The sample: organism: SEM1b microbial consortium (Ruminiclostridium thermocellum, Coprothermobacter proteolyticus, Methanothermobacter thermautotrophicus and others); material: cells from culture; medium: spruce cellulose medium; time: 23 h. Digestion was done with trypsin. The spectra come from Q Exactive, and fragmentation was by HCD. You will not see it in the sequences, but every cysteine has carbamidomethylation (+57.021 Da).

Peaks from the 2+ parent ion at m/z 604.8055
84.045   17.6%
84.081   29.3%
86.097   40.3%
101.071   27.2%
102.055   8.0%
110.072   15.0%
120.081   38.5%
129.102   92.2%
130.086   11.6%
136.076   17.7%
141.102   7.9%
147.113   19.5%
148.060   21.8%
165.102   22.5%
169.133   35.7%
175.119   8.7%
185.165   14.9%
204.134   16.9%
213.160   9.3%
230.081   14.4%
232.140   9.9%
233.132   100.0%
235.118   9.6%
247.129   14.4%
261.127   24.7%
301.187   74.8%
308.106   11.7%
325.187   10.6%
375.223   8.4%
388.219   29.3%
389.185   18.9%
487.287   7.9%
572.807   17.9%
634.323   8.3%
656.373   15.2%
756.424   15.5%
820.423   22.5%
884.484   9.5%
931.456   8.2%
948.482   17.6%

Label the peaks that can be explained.
147.11 y1 +K; 204.13 y2 +G; 301.19 y3 +P; 388.22 y4 +S; 487.29 y5 +V; 634.32 y6 +M(+15.99); 820.42 y8 +SV; 948.48 y9 +Q; 261.13 b2 +M(+15.99)L; 389.19 b3 +Q; 129.10 y1-H2O; 130.09 y1-NH3; 756.42 y8-CH4SO; 884.48 y9-CH4SO; 931.46 y9-NH3; 325.19 b3-CH4SO; 233.13 a2; 572.81 parent-CH4SO 2+; 84.05 imm(Q-NH3); 84.08 imm(K-NH3); 86.10 imm(L/I); 101.07 imm(Q)

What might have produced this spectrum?
M(+15.99)LQSVM(+15.99)VSPGK, firm, 99%

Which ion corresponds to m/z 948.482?
The m/z 948.482 peak is y9, meaning the last 9 residues (QSVMVSPGK), charge 1+.

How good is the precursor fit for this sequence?
The error is +2.0 ppm relative to the theoretical m/z of 604.8043.

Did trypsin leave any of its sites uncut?
Count: 0.

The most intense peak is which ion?
m/z 233.132 is a2: the first 2 residues (ML), charge 1+, minus CO.